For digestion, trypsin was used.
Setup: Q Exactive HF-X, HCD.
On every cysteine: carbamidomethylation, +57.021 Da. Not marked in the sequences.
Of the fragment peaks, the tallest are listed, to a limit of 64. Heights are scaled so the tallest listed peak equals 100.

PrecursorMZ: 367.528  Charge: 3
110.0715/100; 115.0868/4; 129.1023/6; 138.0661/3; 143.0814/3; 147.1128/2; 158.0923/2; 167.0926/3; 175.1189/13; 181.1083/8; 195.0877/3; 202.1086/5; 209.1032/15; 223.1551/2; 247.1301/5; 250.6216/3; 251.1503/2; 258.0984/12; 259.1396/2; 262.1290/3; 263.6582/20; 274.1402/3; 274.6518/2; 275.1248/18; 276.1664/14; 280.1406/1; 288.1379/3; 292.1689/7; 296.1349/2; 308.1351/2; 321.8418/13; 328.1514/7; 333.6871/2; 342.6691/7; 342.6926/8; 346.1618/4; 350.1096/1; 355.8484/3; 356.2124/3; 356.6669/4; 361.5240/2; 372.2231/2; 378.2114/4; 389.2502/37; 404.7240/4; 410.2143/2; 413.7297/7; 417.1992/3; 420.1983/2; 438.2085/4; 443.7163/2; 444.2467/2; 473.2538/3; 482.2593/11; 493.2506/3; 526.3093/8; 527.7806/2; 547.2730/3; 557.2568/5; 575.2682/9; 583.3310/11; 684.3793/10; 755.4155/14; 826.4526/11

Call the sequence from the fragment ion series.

Precursor: m/z 367.528; charge: 3+; neutral mass: 1099.562 Da.

Start at 19.018 (water plus a proton) and follow the y series from the C-terminus:
y1 175.1189: +156.1011 = R
y2 276.1664: +101.0475 = T
y3 389.2502: +113.0838 = L/I
y4 526.3093: +137.0591 = H
y5 583.3310: +57.0217 = G
y6 684.3793: +101.0483 = T
y7 755.4155: +71.0362 = A
y8 826.4526: +71.0371 = A
Gap between the last y ion and the whole peptide (MH+): 274.12 = possibly H + H

The b ladder begins at 1.007 (a proton) and is read from the N-terminus:
b2 275.1248: +274.1175 = possibly H + H
b3 346.1618: +71.0370 = A
b4 417.1992: +71.0374 = A
b6 575.2682: +158.0690 = a mass that would fit A + S, or G + T

Combined: <274.1175>AATGHLTR. These steps give only the mass of each gap. L is written for L/I.

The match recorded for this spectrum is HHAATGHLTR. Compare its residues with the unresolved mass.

- HH: calculated 274.118, observed 274.1175
Whole peptide: calculated 1099.564 Da, measured 1099.562.

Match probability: 99%
What each peak is: 110.07 -> immonium H; 115.09 -> int AA-CO; 138.07 -> b2++; 143.08 -> int AA; 158.09 -> y1-NH3; 167.09 -> int GH-CO; 175.12 -> y1; 195.09 -> int GH; 209.10 -> b4++; 223.16 -> int HL-CO; 247.13 -> a2; 250.62 -> b5-H2O++; 251.15 -> int HL; 259.14 -> y2-NH3; 263.66 -> y4++; 275.12 -> b2; 276.17 -> y2; 280.14 -> int HAA; 288.14 -> b6++; 292.17 -> y5++; 296.13 -> int TGH; 321.84 -> y9+++; 328.15 -> b3-H2O; 333.69 -> y6-H2O++; 342.69 -> y6++; 346.16 -> b3; 356.67 -> b7++; 361.52 -> parent-H2O+++; 372.22 -> y3-NH3; 378.21 -> y7++; 389.25 -> y3; 404.72 -> y8-H2O++; 413.73 -> y8++; 417.20 -> b4; 473.25 -> y9-H2O++; 482.26 -> y9++; 526.31 -> y4; 547.27 -> a6; 557.26 -> b6-H2O; 575.27 -> b6; 583.33 -> y5; 684.38 -> y6; 755.42 -> y7; 826.45 -> y8